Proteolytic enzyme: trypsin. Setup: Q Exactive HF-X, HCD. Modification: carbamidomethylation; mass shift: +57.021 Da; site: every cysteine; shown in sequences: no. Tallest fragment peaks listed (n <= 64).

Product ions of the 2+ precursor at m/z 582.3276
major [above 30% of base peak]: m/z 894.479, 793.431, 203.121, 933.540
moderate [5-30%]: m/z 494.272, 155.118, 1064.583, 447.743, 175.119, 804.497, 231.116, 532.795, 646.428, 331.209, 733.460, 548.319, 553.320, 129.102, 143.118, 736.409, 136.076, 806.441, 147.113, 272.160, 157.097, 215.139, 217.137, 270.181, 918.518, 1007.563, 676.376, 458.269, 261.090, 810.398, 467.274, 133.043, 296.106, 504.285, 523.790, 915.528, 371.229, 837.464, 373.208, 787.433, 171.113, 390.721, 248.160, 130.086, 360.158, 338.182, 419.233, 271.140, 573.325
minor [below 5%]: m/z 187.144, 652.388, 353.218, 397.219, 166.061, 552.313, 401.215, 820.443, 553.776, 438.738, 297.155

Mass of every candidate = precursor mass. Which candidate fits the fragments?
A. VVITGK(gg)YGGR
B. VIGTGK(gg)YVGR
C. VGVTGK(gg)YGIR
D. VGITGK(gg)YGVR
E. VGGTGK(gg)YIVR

The answer is D. b and y ions matched to peaks: 3 for A, 12 for B, 7 for C, 15 for D and 6 for E.

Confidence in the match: almost certain
Labelled peaks:
m/z 894.479: y(7)
m/z 793.431: y(6)
m/z 494.272: y(4)
m/z 1064.583: y(9)
m/z 447.743: y(7)^2
m/z 175.119: y(1)
m/z 532.795: y(9)^2
m/z 331.209: y(3)
m/z 129.102: a(2)
m/z 143.118: int. GI-CO
m/z 736.409: y(5)
m/z 136.076: Y immonium
m/z 272.160: int. GIT
m/z 157.097: b(2)
m/z 215.139: int. IT
m/z 270.181: b(3)
m/z 1007.563: y(8)
m/z 504.285: y(8)^2
m/z 523.790: y(9)-H2O^2
m/z 371.229: b(4)
m/z 171.113: int. GI
m/z 573.325: prec-H2O^2
m/z 187.144: int. IT-CO
m/z 353.218: b(4)-H2O
m/z 397.219: y(6)^2
m/z 401.215: int. TGK(gg)
m/z 438.738: y(7)-H2O^2